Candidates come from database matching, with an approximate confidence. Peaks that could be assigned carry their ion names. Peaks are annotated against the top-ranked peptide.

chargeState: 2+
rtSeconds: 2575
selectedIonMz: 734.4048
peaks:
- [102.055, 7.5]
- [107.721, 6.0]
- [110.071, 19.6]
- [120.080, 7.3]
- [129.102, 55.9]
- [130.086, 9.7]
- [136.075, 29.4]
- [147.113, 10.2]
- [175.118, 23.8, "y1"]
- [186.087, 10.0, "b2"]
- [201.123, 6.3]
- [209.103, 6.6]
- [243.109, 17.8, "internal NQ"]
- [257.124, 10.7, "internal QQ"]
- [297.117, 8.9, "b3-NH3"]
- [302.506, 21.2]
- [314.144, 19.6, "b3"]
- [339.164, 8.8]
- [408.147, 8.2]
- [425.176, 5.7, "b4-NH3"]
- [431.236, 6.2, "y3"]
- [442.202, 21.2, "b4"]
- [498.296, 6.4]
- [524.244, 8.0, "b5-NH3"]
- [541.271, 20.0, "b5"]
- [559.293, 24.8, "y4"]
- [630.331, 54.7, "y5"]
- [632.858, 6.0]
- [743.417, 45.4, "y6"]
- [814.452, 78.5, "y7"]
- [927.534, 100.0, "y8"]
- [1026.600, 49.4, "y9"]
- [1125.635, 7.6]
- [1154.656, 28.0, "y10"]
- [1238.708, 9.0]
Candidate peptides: {"ANQQVLALAQQQR": "high"}
Matched intensity: 70%
Bond coverage: 10 of 12
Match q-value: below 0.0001
Protein's organism: Nasonia vitripennis
Stretches of unproven order: A1-N2

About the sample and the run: Species sampled: Nasonia vitripennis. For digestion, trypsin was used. What were the spectra measured on? Q Exactive HF.